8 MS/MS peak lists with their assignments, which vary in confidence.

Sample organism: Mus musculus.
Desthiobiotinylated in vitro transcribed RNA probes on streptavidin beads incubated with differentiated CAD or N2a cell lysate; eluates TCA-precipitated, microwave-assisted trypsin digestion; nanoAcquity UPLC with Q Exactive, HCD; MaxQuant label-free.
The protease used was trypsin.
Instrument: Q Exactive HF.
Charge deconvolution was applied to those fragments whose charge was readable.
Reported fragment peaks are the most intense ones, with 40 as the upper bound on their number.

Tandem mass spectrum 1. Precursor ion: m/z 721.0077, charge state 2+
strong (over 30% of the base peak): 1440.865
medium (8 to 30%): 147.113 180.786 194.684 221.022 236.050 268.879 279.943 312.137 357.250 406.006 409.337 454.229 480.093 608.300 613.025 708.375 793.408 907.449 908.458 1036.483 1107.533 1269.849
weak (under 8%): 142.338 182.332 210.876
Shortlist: unassigned

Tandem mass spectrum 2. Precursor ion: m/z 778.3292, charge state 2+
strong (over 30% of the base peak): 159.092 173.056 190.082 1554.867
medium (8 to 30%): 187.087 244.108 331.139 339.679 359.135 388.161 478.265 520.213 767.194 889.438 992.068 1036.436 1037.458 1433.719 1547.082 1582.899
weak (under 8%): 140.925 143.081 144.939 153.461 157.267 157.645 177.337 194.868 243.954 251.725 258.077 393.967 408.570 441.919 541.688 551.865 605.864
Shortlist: no peptide assigned

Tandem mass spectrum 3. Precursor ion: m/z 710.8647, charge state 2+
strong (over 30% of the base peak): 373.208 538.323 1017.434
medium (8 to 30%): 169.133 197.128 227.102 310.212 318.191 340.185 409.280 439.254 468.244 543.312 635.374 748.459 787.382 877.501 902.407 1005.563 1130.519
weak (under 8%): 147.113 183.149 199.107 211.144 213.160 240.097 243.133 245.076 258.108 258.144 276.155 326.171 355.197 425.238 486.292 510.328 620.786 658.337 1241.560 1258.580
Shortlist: none found

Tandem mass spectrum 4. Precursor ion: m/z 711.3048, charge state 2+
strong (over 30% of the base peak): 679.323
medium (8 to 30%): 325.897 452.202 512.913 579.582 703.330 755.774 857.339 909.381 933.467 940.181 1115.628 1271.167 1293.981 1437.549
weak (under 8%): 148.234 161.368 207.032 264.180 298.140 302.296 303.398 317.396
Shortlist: unassigned

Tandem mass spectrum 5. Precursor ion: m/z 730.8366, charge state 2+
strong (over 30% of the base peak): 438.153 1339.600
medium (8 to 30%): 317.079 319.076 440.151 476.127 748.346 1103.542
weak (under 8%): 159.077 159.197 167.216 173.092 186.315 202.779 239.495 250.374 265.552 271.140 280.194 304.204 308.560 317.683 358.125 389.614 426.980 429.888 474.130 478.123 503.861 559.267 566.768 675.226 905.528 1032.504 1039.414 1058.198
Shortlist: unidentified

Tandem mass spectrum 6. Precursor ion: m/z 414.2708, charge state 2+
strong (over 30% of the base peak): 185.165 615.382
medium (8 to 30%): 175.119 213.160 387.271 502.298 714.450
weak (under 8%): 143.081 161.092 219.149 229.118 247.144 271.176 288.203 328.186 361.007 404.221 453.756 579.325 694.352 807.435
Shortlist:
  LVIDVIR - 98%
Explained peaks: 175.119 -> y1, 185.165 -> a2, 213.160 -> b2, 229.118 -> internal ID, 271.176 -> y2-NH3, 288.203 -> y2, 328.186 -> internal VID, 387.271 -> y3, 502.298 -> y4, 615.382 -> y5, 714.450 -> y6

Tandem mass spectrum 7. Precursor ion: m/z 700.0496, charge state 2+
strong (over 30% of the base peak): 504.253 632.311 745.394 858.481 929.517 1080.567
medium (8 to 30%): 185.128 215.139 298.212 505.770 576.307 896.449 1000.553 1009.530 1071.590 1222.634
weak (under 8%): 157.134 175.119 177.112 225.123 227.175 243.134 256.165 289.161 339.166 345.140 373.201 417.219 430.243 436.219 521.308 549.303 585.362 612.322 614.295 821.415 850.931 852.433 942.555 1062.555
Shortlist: no reliable match

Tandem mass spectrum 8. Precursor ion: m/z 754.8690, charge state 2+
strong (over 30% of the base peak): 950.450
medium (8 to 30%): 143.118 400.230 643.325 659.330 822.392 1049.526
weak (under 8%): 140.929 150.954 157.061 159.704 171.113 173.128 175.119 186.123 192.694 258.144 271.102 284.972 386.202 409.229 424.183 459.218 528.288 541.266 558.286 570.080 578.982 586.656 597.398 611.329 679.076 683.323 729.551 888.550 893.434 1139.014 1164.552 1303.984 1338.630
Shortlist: unidentified